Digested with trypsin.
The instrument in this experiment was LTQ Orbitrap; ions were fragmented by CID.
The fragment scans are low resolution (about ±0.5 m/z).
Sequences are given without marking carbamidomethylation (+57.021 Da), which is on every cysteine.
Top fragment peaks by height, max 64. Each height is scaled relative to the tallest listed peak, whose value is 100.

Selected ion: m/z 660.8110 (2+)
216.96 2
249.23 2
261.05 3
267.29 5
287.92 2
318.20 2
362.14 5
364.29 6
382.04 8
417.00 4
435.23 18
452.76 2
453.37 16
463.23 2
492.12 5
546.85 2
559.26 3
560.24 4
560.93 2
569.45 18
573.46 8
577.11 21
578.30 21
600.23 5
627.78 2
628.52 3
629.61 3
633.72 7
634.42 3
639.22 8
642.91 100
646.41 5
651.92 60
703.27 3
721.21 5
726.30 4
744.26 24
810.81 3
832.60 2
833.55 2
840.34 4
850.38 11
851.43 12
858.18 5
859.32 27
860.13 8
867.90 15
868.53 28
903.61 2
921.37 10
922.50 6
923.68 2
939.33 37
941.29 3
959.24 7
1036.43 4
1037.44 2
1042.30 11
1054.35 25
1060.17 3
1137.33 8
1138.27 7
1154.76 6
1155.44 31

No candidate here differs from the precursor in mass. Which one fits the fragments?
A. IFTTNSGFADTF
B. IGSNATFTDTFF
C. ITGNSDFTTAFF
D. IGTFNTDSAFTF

Candidate A, IFTTNSGFADTF.

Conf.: very strong
Identified fragments: 382.04 = y3, 453.37 = y4, 600.23 = y5, 744.26 = y7, 858.18 = y8, 959.24 = y9, 261.05 = b2, 362.14 = b3, 463.23 = b4, 577.11 = b5, 721.21 = b7, 868.53 = b8, 939.33 = b9, 1054.35 = b10, 1155.44 = b11, 639.22 = y6-18, 726.30 = y7-18, 941.29 = y9-18, 1042.30 = y10-18, 559.26 = b5-18, 560.24 = b5-17, 703.27 = b7-18, 850.38 = b8-18, 851.43 = b8-17, 921.37 = b9-18, 1036.43 = b10-18, 1137.33 = b11-18, 435.23 = a4, 651.92 = parent-18^2, 922.50 = b9-18 M+1